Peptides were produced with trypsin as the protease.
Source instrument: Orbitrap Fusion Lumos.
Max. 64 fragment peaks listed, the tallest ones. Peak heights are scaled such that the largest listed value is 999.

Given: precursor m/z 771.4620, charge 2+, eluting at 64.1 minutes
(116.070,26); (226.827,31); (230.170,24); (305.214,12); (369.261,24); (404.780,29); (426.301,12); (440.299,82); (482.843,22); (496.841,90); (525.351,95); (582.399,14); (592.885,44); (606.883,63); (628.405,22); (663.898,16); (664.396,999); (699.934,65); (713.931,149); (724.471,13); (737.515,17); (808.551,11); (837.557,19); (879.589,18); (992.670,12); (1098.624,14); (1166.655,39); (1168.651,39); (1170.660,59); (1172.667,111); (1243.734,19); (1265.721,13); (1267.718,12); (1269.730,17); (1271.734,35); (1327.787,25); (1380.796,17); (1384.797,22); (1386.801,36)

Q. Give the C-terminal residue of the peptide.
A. Proline (P)

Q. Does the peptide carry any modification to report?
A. Yes - a TMTpro tag on the N-terminus and a TMTpro tag on K1.

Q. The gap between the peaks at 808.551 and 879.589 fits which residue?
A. Delta = 71.038; match: alanine (A) (residue mass 71.037).

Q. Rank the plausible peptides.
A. (+304.21)-K(+304.21)AALGYDVP (near certain)

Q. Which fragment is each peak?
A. 116.070 y1, 737.515 b1, 808.551 b2, 879.589 b3, 992.670 b4, 496.841 b4++, 525.351 b5++, 606.883 b6++, 1327.787 b7, 664.396 b7++, 713.931 b8++, 305.214 cleaved tag

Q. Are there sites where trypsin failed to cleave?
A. The peptide has 1, after K1.

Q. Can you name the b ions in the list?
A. b1, b2, b3, b4, b5, b6, b7 and b8.

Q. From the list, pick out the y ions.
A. y1.